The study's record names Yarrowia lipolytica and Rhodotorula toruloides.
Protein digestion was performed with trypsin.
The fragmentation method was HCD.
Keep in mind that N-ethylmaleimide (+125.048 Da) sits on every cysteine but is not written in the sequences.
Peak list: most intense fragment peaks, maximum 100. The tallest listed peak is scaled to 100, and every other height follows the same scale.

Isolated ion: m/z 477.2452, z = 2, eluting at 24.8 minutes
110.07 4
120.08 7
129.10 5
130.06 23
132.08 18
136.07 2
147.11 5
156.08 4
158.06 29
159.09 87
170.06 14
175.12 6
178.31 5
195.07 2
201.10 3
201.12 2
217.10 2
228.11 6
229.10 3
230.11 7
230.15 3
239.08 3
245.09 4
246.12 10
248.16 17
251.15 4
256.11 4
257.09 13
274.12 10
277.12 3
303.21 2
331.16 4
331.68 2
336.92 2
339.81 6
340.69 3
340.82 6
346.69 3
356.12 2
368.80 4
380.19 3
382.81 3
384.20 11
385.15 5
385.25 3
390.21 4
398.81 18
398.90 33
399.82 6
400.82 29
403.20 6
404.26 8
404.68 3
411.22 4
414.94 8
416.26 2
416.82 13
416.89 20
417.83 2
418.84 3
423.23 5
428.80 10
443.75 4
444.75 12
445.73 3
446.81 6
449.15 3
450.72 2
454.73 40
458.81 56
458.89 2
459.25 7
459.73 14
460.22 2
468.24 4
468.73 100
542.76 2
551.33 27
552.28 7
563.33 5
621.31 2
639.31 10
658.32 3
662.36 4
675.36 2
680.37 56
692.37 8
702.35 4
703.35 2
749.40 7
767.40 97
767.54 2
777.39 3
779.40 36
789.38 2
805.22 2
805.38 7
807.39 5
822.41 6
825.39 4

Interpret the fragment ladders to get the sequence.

Precursor neutral mass is 952.476 Da (m/z 477.2452, charge state 2+).

The y series is read from the C-terminus and starts from water plus a proton (19.018):
y1 147.11: +128.09 = K
y2 303.21: +156.10 = R
y3 404.26: +101.05 = T
y4 551.33: +147.07 = F
y5 680.37: +129.04 = E
y6 767.40: +87.03 = S
From the final y ion to the full peptide (MH+): 186.08 = W

b ladder (N-terminus first), start = proton (1.007):
b2 274.12: +273.11 = possibly S + W (order not shown)
b? 807.39: +533.27 = a gap (residues unknown)
How far from the last b ion to MH+ minus water? 128.08 = K

The matching peptide is WSEFTRK; 952.477 Da is its calculated mass.

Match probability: 99%
Assignments: 147.11 [y1], 303.21 [y2], 404.26 [y3], 551.33 [y4], 680.37 [y5], 340.69 [y5++], 767.40 [y6], 384.20 [y6++], 274.12 [b2], 807.39 [b6], 129.10 [y1-H2O], 662.36 [y5-H2O], 331.68 [y5-H2O++], 749.40 [y6-H2O], 256.11 [b2-H2O], 385.15 [b3-H2O], 246.12 [a2], 468.24 [precursor-H2O++], 468.73 [precursor-NH3++], 277.12 [internal EF], 120.08 [imm. F], 159.09 [imm. W]